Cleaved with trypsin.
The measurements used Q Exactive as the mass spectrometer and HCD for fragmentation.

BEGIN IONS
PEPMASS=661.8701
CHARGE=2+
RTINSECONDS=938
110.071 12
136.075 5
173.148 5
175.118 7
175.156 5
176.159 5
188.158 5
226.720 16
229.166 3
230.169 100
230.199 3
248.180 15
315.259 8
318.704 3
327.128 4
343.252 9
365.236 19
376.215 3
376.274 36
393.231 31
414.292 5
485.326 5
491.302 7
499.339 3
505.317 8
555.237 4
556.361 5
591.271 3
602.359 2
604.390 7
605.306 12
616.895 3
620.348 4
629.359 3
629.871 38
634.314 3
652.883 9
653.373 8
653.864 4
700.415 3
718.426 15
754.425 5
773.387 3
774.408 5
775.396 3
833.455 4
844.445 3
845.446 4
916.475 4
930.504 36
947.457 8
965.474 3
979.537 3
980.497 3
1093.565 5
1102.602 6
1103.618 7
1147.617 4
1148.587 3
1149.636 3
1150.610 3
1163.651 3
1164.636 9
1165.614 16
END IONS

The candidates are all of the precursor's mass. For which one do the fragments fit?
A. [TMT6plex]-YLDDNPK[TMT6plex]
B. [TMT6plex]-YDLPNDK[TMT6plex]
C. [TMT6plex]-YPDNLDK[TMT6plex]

C = [TMT6plex]-YPDNLDK[TMT6plex].

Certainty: confident, 99%
Interpreted peaks: 376.274 is y1 +K[TMT6plex], 491.302 is y2 +D, 604.390 is y3 +L, 718.426 is y4 +N, 833.455 is y5 +D, 930.504 is y6 +P, 393.231 is b1 +[TMT6plex]-Y, 605.306 is b3 +PD, 947.457 is b6 +NLD, 700.415 is y4-18, 365.236 is a1, 327.128 is int PDN, 555.237 is int PDNLD, 136.075 is immonium Y, 230.169 is tag ion